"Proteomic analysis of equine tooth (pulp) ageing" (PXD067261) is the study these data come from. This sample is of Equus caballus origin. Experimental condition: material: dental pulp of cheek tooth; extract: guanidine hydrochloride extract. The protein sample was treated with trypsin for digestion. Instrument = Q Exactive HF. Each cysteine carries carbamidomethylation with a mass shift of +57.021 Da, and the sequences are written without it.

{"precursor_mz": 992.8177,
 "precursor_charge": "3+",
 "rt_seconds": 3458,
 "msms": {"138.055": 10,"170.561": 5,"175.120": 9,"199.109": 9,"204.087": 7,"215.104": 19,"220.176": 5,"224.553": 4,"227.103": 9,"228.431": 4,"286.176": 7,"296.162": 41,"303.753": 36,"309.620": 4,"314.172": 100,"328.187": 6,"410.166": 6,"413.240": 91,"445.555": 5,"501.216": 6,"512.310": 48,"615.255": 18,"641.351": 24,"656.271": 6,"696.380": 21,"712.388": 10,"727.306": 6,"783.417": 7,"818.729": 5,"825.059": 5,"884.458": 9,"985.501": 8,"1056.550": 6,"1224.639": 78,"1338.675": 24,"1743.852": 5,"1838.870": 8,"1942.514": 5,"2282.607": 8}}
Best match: (ac)-ATVVVEAAEPEPSGGMANPAATTSPSLSHR
Reliability: 99%
PTMs: acetylation on the N-terminus | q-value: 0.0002 | Protein match: Microtubule associated protein 1B (MAP1B, A0A9L0TGU3) | Location: 2-31 | Organism: Equus caballus | Measured neutral mass: 2975.431 Da | Order taken from the database: A1-T2, E9-E11, P12-A17, P19-A20, T23-S24, P25-H29
Assignments: y1 (175.120); int EP-28 (199.109); b2 (215.104); int EP (227.103); a3 (286.176); b3-18 (296.162); b3 (314.172); int VVE (328.187); b4 (413.240); int PSGGMA (501.216); b5 (512.310); b6 (641.351); y6 (696.380); b7 (712.388); b8 (783.417); y8 (884.458); y9 (985.501); y10 (1056.550); y12 (1224.639); y13 (1338.675); y19 (1838.870)